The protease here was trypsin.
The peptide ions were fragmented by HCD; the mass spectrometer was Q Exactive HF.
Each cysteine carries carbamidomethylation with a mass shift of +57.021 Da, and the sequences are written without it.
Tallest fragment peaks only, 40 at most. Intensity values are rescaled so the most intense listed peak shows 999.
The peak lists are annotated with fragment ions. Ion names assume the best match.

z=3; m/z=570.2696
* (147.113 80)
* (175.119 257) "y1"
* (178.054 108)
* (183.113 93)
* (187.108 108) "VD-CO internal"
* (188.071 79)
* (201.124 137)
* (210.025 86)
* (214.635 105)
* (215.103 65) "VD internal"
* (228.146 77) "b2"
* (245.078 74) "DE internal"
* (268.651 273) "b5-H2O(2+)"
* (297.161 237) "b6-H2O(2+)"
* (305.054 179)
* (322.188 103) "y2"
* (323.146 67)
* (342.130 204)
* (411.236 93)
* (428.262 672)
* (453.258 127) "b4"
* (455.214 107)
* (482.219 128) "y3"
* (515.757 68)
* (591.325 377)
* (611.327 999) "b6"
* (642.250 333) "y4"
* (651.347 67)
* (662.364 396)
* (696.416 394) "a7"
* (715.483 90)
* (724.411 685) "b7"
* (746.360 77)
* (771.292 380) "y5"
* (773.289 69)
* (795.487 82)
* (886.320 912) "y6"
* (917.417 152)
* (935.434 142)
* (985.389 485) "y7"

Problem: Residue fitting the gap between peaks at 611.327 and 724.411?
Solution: The separation is 113.084, consistent with leucine or isoleucine (L/I) at residue mass 113.084.

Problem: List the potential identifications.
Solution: RAPQTGIVDECCFR - 0.99

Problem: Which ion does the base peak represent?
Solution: m/z 611.327 is assigned as b6, that is, the first 6 residues (RAPQTG), charge 1+.